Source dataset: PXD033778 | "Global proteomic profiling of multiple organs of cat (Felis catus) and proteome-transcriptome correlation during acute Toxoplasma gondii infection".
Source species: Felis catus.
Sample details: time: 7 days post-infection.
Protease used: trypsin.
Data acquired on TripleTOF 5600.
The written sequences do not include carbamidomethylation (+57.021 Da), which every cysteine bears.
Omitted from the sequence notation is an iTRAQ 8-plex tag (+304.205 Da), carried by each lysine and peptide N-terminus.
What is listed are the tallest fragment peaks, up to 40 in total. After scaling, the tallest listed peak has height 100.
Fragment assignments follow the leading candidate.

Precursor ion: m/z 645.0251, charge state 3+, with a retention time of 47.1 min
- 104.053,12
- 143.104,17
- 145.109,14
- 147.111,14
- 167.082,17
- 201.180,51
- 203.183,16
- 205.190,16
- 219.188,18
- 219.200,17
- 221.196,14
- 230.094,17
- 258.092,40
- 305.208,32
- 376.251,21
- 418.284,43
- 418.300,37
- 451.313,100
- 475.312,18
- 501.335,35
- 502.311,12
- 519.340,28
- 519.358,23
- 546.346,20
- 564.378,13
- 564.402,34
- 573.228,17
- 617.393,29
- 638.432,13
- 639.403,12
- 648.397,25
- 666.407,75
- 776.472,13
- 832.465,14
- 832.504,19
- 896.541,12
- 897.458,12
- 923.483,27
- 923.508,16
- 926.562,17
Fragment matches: y1 = 451.313; y2 = 564.402; b1 = 418.300; b2 = 519.340; b3 = 666.407; b5 = 923.508; b2-H2O = 501.335; b3-H2O = 648.397; int PCISD = 573.228; imm M = 104.053
Leading candidate: ITFPCISDMIK - confident, 99%
Mods: only the fixed ones
Elemental formula: C73[13C]14H145N19[15N]2O23S2
Calculated monoisotopic mass: 1932.0674 Da
Mass error: -7.2 ppm
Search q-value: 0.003
Protein: Tyrosine-protein kinase (LYN, A0ABI7XVN4)
Residues: 238-248
Precursor neutral mass: 1932.053 Da
Order not fixed by the main ion series: P4-C5, I6-M9